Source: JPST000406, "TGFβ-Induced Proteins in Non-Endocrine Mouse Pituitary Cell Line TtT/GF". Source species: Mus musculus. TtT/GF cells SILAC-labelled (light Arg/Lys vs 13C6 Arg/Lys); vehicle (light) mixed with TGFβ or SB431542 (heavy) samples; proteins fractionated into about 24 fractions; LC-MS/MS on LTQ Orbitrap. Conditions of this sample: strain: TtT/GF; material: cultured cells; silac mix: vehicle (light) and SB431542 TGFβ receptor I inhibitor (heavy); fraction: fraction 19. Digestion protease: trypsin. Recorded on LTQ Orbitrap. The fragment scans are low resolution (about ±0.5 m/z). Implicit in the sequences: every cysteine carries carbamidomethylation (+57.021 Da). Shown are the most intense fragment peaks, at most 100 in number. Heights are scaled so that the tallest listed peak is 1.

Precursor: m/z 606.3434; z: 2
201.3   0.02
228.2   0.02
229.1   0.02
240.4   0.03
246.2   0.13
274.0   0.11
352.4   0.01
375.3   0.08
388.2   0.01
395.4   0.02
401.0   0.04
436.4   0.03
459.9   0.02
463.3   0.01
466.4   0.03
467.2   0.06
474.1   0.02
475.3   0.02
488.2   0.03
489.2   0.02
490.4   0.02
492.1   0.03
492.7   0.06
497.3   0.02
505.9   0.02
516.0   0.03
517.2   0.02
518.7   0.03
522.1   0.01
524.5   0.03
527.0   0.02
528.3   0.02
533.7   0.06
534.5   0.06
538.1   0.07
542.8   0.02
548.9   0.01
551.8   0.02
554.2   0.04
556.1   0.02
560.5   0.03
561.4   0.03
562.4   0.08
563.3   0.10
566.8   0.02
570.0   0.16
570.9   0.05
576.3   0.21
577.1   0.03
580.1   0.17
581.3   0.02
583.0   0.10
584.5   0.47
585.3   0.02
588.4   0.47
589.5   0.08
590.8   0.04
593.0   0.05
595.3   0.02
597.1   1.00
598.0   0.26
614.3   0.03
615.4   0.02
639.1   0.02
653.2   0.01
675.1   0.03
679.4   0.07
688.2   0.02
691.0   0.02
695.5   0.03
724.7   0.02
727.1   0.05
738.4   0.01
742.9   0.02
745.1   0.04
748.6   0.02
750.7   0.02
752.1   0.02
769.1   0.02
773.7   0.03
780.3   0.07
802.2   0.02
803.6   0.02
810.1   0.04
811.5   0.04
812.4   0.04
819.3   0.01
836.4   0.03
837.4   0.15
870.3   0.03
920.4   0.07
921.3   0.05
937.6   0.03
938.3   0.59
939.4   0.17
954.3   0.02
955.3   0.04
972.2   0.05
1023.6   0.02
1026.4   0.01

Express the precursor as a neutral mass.
The expression (m/z − 1.00728) × 2 evaluates to 1210.672 Da.

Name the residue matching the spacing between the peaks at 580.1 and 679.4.
Taking the difference yields 99.3, in agreement with valine (V), residue mass 99.1.

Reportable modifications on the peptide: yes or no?
Yes. Modification(s): a heavy SILAC label on K11.

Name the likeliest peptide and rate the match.
CITGTVLNISK(+6.02) (secure, 99%)

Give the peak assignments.
mz,ion
467.2,y4
580.1,y5
679.4,y6
837.4,y8
938.3,y9
274.0,b2
563.3,y5-NH3
920.4,y9-H2O
614.3,b6-H2O
955.3,b9-NH3
246.2,a2
597.1,parent-H2O²⁺
581.3,y5 13C
939.4,y9 13C

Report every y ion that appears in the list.
y4, y5, y6, y8 and y9.

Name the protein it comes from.
Ribosomal L1 domain-containing protein 1 (Rsl1d1, Q8BVY0), residues 196 to 206.